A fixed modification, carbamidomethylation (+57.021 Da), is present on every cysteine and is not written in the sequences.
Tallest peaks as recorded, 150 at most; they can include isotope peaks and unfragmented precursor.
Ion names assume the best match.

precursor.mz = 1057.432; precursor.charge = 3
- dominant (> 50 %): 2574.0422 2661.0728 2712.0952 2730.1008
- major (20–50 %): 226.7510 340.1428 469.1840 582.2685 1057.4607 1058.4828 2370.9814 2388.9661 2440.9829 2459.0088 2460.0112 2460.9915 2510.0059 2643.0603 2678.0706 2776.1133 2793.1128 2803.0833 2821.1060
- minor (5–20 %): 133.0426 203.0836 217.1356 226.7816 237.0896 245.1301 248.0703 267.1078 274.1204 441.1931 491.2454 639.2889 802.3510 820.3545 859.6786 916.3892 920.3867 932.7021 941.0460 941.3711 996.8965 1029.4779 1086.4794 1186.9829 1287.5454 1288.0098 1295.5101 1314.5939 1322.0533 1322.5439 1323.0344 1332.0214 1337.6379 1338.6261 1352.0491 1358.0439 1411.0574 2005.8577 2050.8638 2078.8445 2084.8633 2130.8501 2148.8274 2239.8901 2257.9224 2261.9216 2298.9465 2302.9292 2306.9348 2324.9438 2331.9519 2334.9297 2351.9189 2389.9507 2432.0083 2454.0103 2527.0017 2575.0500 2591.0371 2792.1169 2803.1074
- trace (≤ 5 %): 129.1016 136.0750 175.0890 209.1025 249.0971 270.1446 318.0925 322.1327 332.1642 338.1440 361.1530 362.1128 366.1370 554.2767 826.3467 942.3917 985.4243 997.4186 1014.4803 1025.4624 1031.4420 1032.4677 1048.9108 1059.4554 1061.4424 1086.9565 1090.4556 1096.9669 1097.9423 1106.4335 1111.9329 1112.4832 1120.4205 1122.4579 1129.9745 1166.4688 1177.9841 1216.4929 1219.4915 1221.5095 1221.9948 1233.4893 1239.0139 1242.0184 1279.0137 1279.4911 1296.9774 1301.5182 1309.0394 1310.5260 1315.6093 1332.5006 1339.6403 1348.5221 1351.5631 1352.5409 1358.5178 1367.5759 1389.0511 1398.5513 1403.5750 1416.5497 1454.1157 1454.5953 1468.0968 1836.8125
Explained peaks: y2 +MS at 237.0896; y24(2+) at 1351.5631; b2 +MA at 203.0836; b3 +H at 340.1428; b4 +E at 469.1840; b5 +L at 582.2685; b6 +G at 639.2889; b7 +Y at 802.3510; b8 +N at 916.3892; b9 +L at 1029.4779; b20 at 2331.9519; b20(2+) at 1166.4688; b21 +G at 2388.9661; b23 +AN at 2574.0422; b24 +S at 2661.0728; b25 +C at 2821.1060; b25(2+) at 1411.0574; y3-H2O at 332.1642; y21-NH3 at 2351.9189; b3-H2O at 322.1327; b22-H2O(2+) at 1221.5095; b22-NH3(2+) at 1221.9948; b23-NH3(2+) at 1279.0137; b24-H2O at 2643.0603; b25-H2O at 2803.1074; a2 at 175.0890; a4 at 441.1931; a5 at 554.2767; a25 at 2793.1128; AHE internal at 338.1440; SCI internal at 361.1530; NSC internal at 362.1128; C(cam) immonium at 133.0426; Y immonium at 136.0750; b21 isotope at 2389.9507; b23 isotope at 2575.0500
Best candidate: MAHELGYNLGIDHDRDSCSCGANSCIMS
Confidence in the match: 99%
Lower-ranked matches: none
Modifications: only the fixed ones
Calculated monoisotopic mass: 3169.2780 Da
Explained intensity: 33%
Bonds covered: 14 of 27
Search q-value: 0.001
Observed mass: 3169.274 Da
Order not shown by the fragments: M1-A2, G10-C20, A22-N23, M27-S28

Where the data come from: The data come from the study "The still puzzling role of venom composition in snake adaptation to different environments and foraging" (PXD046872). Pooled venom per species (30 µg) reduced, alkylated, FASP trypsin digestion, StageTip C18 desalting; 100 ng injected in triplicate on PepMap Neo C18 nanoLC, Orbitrap Exploris 480, positive DDA top-20 HCD. Proteins were digested with trypsin. Measurements were performed with Orbitrap Exploris 480 as the instrument.